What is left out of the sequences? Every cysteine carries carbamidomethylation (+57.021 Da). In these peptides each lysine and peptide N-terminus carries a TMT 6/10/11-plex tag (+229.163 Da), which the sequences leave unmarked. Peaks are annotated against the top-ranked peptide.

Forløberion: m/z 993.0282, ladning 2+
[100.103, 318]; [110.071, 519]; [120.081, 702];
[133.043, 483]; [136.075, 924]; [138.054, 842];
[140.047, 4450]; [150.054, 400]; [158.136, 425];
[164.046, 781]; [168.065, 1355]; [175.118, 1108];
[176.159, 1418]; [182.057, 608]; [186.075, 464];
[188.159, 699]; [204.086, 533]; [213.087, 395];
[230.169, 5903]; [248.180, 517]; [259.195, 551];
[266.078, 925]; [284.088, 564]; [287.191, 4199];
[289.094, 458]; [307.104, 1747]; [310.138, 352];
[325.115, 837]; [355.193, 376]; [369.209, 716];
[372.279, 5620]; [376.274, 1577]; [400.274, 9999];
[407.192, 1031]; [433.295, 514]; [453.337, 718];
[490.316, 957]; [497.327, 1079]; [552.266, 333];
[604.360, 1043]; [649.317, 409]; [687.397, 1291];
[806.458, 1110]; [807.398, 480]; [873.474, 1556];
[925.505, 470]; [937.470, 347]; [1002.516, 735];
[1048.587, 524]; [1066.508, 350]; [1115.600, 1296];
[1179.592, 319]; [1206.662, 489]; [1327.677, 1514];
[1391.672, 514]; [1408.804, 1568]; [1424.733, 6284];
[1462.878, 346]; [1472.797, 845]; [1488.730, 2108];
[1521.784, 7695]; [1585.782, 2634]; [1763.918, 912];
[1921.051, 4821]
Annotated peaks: 230.169 (cleaved tag); 259.195 (a1); 287.191 (b1); 310.138 (internal PPD); 372.279 (a2); 376.274 (y1); 400.274 (b2); 407.192 (internal PPPD); 433.295 (y2); 490.316 (y3); 497.327 (b3); 552.266 (internal PPDIE); 604.360 (y4); 649.317 (internal PPPDIE); 687.397 (y5-64); 806.458 (b6); 873.474 (y6-64); 937.470 (y6); 1002.516 (y7-64); 1048.587 (b8); 1066.508 (y7); 1115.600 (y8-64); 1179.592 (y8); 1327.677 (y10-64); 1391.672 (y10); 1424.733 (y11-64); 1488.730 (y11); 1521.784 (y12-64); 1585.782 (y12)
Putative peptide: GLPPPDIEWM[Oxidation]NGGK
Estimated probability: 99%
Close rivals: none
Formula: C84[13C]8H143N19[15N]2O25S
Monoisotopic mass: 1984.0494 Da
Precursor error: -3.8 ppm
Matched intensity: 65%
Bond coverage: 11 of 13
Source protein: Ig-like domain-containing protein (NEMVEDRAFT_v1g384, A7SVH4)
Residues: 355-368
Species: Nematostella vectensis
Observed mass: 1984.042 Da
Residues whose order the peaks leave open: P5-D6, W9-M10

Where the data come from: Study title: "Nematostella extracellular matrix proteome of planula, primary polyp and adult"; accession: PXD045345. The analysed material came from Nematostella vectensis. Recorded for this sample: material: decellularized mesoglea (extracellular matrix). The sample was digested using trypsin. Instrument used: Q Exactive.